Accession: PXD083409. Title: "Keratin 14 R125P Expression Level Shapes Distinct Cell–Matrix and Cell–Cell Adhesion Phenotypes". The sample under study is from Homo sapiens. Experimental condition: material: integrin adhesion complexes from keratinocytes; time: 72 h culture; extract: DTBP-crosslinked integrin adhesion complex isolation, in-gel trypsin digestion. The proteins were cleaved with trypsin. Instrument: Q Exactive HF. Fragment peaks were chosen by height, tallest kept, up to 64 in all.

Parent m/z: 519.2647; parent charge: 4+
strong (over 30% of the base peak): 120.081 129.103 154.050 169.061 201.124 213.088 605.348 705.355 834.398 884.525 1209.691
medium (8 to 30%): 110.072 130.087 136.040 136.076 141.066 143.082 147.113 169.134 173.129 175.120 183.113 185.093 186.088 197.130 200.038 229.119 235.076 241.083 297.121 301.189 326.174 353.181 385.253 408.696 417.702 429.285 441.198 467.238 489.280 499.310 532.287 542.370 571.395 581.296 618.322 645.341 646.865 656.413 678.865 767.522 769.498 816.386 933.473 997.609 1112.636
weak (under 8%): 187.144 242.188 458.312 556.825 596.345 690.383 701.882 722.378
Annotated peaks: [(147.113, "y1 +K"), (489.280, "y4 +GER"), (618.322, "y5 +E"), (705.355, "y6 +S"), (353.181, "y6²⁺"), (834.398, "y7 +E"), (417.702, "y7²⁺"), (933.473, "y8 +V"), (467.238, "y8²⁺"), (581.296, "y10²⁺ +EV"), (645.341, "y11²⁺ +K"), (701.882, "y12²⁺ +L"), (129.103, "y1-H2O"), (130.087, "y1-NH3"), (816.386, "y7-H2O"), (408.696, "y7-H2O²⁺"), (169.061, "b2-H2O"), (297.121, "b3-H2O")]
Putative IDs:
#1 EGQEEVLKEVVESEGERK, probability 99%
Mass error: +3.4 ppm
Intensity explained: 30%
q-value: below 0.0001
Taxon: Homo sapiens
Precursor neutral mass: 2073.030 Da